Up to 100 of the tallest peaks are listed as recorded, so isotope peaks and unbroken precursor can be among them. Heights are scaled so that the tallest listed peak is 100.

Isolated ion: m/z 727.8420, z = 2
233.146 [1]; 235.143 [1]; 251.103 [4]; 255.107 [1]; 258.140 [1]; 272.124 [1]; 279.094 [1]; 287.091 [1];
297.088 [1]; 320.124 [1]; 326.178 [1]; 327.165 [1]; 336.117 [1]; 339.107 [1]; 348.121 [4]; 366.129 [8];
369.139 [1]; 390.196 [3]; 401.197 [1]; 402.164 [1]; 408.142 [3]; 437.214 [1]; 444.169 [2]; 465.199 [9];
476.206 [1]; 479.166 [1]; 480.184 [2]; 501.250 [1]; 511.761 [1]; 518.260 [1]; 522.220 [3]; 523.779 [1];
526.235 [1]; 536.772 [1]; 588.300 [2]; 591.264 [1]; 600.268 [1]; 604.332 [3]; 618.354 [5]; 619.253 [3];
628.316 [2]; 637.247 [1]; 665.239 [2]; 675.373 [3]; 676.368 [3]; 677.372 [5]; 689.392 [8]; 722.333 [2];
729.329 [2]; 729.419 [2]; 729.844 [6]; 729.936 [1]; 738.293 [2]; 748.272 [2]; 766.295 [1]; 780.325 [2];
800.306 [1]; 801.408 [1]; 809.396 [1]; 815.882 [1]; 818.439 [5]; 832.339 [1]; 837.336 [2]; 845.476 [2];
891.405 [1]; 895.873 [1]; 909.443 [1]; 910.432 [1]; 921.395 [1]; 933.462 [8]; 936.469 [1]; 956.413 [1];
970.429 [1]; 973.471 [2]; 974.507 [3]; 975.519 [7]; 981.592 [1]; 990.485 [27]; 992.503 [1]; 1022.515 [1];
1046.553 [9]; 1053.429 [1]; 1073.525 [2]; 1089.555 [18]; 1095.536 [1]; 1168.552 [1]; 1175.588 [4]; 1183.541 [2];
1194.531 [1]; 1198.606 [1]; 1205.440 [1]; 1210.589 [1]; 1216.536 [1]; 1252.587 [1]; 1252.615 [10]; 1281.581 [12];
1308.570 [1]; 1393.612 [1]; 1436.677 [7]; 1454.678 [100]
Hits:
1. DSYVGDEARSK(+72.02)R	90%
Molecular formula: C59H95N19O24
Theoretical neutral mass: 1453.6797 Da
Mass error: -7.1 ppm
Share of listed intensity explained: 60%
Bonds covered: 7 of 11
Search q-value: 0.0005
Protein match: Actin, cytoplasmic 1 (Actb, Q3UGS0)
Protein positions: 51-62
Observed mass: 1453.669 Da
Identified fragments: VGD internal (272.124), b3-H2O (348.121), b3 (366.129), b4 (465.199), b5 (522.220), y9-NH3++ (536.772), y4 (618.354), b6 (637.247), y5 (689.392), a7 (738.293), b7-H2O (748.272), b7 (766.295), y6-NH3 (801.408), y6 (818.439), b8 (837.336), y7 (933.462), y8-NH3 (973.471), y8 (990.485), y9 (1089.555), y10 (1252.615), precursor (1454.678)

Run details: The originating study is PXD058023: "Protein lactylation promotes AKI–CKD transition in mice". Derived from Mus musculus. The sample: material: kidney. Digestion: trypsin. Acquisition was done on timsTOF Pro. The software merged each recognised isotope cluster into one peak at charge 1.